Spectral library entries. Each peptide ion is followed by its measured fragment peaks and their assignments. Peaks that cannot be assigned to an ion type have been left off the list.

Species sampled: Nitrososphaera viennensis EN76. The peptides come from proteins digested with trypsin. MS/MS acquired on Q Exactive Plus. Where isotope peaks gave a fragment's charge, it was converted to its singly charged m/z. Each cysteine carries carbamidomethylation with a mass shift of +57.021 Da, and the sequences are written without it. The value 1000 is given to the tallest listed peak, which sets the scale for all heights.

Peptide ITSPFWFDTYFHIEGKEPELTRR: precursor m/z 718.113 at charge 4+
```
* 197.129 (318) "b2-H2O+"
* 215.138 (131) "b2+"
* 217.133 (322) "internal PF-CO"
* 227.102 (23) "internal EP"
* 245.129 (244) "internal PF"
* 273.179 (19) "y4++"
* 284.161 (184) "b3-H2O+"
* 306.160 (215) "internal FW-CO"
* 314.150 (168) "internal SPF-H2O"
* 332.161 (167) "internal SPF"
* 334.154 (120) "internal FW"
* 431.207 (118) "internal PFW"
* 543.306 (79) "y9++"
* 664.364 (73) "y11++"
* 693.306 (26) "internal PFWFD"
* 732.900 (84) "y12++"
* 771.445 (230) "y6+"
* 806.435 (111) "y13++"
* 995.999 (274) "y16++"
* 1162.580 (228) "y18++"
* 1214.654 (126) "y10+"
* 1774.931 (55) "y14+"
* 1875.969 (338) "y15+"
* 2138.065 (1000) "y17+"
* 2471.209 (161) "y19+"
```
Estimated confidence: confident

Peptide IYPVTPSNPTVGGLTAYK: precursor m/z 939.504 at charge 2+
```
* 129.102 (23) "y1-H2O+"
* 136.076 (127) "immonium Y"
* 147.113 (38) "y1+"
* 169.134 (238) "internal PV-CO"
* 197.128 (345) "internal PV"
* 201.123 (45) "internal VT"
* 249.160 (162) "a2+"
* 261.122 (12) "internal YP"
* 277.155 (157) "b2+"
* 280.165 (142) "internal PVT-H2O"
* 281.124 (26) "internal PSN-H2O"
* 298.176 (526) "internal PVT"
* 299.136 (60) "internal PSN"
* 310.175 (58) "y2+"
* 360.193 (20) "internal YPV"
* 374.207 (78) "b3+"
* 381.212 (31) "y3+"
* 400.183 (29) "internal TPSN"
* 461.239 (31) "internal YPVT"
* 473.277 (14) "b4+"
* 482.259 (49) "y4+"
* 546.331 (14) "a5+"
* 556.314 (20) "b5-H2O+"
* 574.323 (24) "b5+"
* 596.304 (52) "internal PVTPSN"
* 652.369 (27) "y6+"
* 709.388 (170) "y7+"
* 808.458 (27) "y8+"
* 882.962 (12) "y17++"
* 909.504 (21) "y9+"
* 1006.555 (429) "y10+"
* 1120.604 (69) "y11+"
* 1207.635 (59) "y12+"
* 1304.685 (1000) "y13+"
* 1405.731 (339) "y14+"
* 1504.800 (23) "y15+"
* 1583.841 (65) "y16-H2O+"
* 1601.850 (191) "y16+"
```
Estimated confidence: confident

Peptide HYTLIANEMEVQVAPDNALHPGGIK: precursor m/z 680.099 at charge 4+
```
* 200.139 (89) "internal VQ-CO"
* 213.088 (49) "internal PD"
* 223.155 (246) "internal LH-CO"
* 228.134 (213) "internal VQ"
* 233.096 (31) "internal EM-CO"
* 244.093 (67) "internal NE"
* 251.150 (226) "internal LH"
* 261.090 (120) "internal EM"
* 299.171 (84) "internal IAN"
* 301.128 (69) "b2+"
* 315.130 (47) "internal ANE"
* 327.129 (31) "internal PDN"
* 327.202 (60) "internal VQV"
* 339.167 (68) "internal EVQ-H2O"
* 357.176 (60) "internal EVQ"
* 374.240 (32) "y4+"
* 398.166 (36) "internal APDN"
* 402.177 (36) "b3+"
* 471.293 (399) "y5+"
* 497.255 (42) "b4-H2O+"
* 515.261 (155) "b4+"
* 600.353 (50) "a5+"
* 608.353 (140) "y6+"
* 628.346 (294) "b5+"
* 648.310 (109) "internal PDNALH"
* 699.383 (174) "b6+"
* 721.437 (84) "y7+"
* 792.475 (39) "y8+"
* 813.424 (207) "b7+"
* 906.515 (114) "y9+"
* 914.476 (32) "a8+"
* 942.469 (685) "b8+"
* 1021.544 (84) "y10+"
* 1073.510 (111) "b9+"
* 1100.587 (49) "y11-H2O+"
* 1118.595 (1000) "y11+"
* 1172.605 (42) "y12-NH3+"
* 1189.632 (564) "y12+"
* 1202.552 (199) "b10+"
* 1288.699 (146) "y13+"
* 1301.625 (31) "b11+"
```
Estimated confidence: confident

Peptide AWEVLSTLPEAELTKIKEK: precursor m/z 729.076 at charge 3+
```
* 159.092 (52) "immonium W"
* 183.113 (23) "internal LS-H2O"
* 185.165 (27) "internal VL-CO"
* 187.144 (24) "internal TL-CO"
* 189.087 (16) "internal ST"
* 199.108 (16) "internal PE-CO"
* 201.123 (56) "internal LS"
* 213.160 (28) "internal VL"
* 215.139 (11) "internal TL"
* 227.103 (40) "internal PE"
* 229.119 (50) "internal EV"
* 230.129 (243) "a2+"
* 258.124 (578) "b2+"
* 276.155 (37) "y2+"
* 284.161 (169) "internal LST-H2O"
* 298.140 (21) "internal PEA"
* 302.171 (41) "internal LST"
* 316.129 (44) "internal WE"
* 324.191 (18) "internal EVL-H2O"
* 342.203 (17) "internal EVL"
* 387.166 (302) "b3+"
* 401.238 (14) "internal VLST"
* 404.250 (48) "y3+"
* 415.199 (24) "internal WEV"
* 427.182 (10) "internal PEAE"
* 458.239 (16) "a4+"
* 486.235 (71) "b4+"
* 517.335 (16) "y4+"
* 599.320 (12) "b5+"
* 645.432 (23) "y5+"
* 746.479 (27) "y6+"
* 859.560 (21) "y7+"
* 882.492 (47) "b16-H2O++"
* 900.024 (18) "y16++"
* 988.603 (43) "y8+"
* 1059.644 (37) "y9+"
* 1188.687 (34) "y10+"
* 1267.731 (13) "y11-H2O+"
* 1285.737 (1000) "y11+"
* 1398.814 (41) "y12+"
* 1586.900 (116) "y14+"
* 1699.990 (93) "y15+"
* 1928.094 (76) "y17+"
```
Estimated confidence: confident

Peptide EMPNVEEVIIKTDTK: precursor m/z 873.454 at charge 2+
```
* 129.102 (127) "y1-H2O+"
* 130.086 (13) "y1-NH3+"
* 147.113 (34) "y1+"
* 184.108 (24) "internal PN-CO"
* 212.103 (637) "internal PN"
* 230.149 (14) "y2-H2O+"
* 233.095 (305) "a2+"
* 242.185 (14) "internal IK"
* 248.161 (426) "y2+"
* 261.090 (116) "b2+"
* 311.171 (302) "internal PNV"
* 358.160 (27) "internal VEE"
* 363.187 (79) "y3+"
* 440.213 (214) "internal PNVE"
* 454.173 (43) "b4-H2O+"
* 464.234 (113) "y4+"
* 553.245 (52) "b5-H2O+"
* 569.258 (163) "internal PNVEE"
* 571.255 (39) "b5+"
* 574.318 (23) "y5-H2O+"
* 592.330 (260) "y5+"
* 668.324 (128) "internal PNVEEV"
* 694.885 (19) "y12++"
* 705.414 (237) "y6+"
* 734.403 (28) "y13-H2O++"
* 734.895 (28) "y13-NH3++"
* 818.499 (291) "y7+"
* 917.565 (152) "y8+"
* 1046.615 (220) "y9+"
* 1157.650 (55) "y10-H2O+"
* 1175.653 (528) "y10+"
* 1274.719 (148) "y11+"
* 1388.772 (85) "y12+"
* 1485.816 (1000) "y13+"
```
Estimated confidence: confident